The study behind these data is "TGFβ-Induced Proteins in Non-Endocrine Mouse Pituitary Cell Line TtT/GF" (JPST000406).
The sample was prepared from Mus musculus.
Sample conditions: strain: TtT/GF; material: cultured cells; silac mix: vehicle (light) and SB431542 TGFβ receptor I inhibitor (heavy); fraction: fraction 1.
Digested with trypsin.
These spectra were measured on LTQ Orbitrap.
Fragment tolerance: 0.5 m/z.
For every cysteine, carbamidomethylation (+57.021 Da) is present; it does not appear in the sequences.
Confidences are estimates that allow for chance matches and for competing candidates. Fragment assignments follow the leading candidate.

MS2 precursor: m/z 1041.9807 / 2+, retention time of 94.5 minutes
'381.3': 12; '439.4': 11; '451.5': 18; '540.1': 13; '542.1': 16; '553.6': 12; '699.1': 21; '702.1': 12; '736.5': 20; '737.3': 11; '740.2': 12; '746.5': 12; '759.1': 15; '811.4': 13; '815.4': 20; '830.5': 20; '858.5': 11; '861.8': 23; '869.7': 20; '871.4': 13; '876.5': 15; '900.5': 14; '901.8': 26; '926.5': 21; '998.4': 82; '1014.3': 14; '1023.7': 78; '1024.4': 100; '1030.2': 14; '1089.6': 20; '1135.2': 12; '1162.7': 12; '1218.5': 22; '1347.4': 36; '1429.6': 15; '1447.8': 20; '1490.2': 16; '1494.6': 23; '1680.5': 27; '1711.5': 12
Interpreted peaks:
- 830.5: y8
- 1089.6: y11 +GMA
- 1218.5: y12 +E
- 1347.4: y13 +E
- 1494.6: y14 +F
- 1680.5: y16 +DA
- 736.5: b7
Possible peptides:
#1 LGMTDAFEEGMADFSGIASK[Label:13C(6)]	very likely, 90%
Chemical formula: C83[13C]6H137N21O32S2; Theoretical neutral mass: 2081.9381 Da; Precursor mass error: +4.2 ppm; Cleavages seen: 6 of 19; Protein match: NK13 (Serpinb6b, O08804); Location: 291-310; Observed mass: 2081.947 Da; Order taken from the database: L1-T4, D5-A6, G10-A12, D13-K20